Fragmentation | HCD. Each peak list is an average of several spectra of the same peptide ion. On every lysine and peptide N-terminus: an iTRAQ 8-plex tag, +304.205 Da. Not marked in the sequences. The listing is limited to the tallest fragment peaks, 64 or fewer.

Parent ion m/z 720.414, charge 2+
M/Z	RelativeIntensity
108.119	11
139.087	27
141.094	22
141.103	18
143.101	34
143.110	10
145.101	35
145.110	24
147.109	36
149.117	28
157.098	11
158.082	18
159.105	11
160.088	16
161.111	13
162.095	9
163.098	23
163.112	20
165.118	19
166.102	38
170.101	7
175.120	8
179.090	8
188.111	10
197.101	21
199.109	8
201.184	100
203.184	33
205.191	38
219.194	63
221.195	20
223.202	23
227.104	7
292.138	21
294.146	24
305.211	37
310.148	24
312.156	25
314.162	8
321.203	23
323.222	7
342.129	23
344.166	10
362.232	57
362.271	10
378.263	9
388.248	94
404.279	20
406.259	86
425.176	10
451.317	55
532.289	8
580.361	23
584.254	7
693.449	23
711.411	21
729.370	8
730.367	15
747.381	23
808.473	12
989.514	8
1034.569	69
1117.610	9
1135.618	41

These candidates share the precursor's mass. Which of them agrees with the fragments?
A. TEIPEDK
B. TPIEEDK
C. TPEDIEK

Option: C; peptide: TPEDIEK. Looking at matched b and y ions, we get 4 for A, 4 for B and 8 for C.

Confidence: confident
Fragment assignments:
* 305.211 = intact tag
* 342.129 = int PED
* 378.263 = a1
* 406.259 = b1
* 451.317 = y1
* 580.361 = y2
* 584.254 = int PEDIE
* 693.449 = y3
* 711.411 = p-H2O(2+)
* 729.370 = b4-H2O
* 747.381 = b4
* 808.473 = y4
* 989.514 = b6
* 1034.569 = y6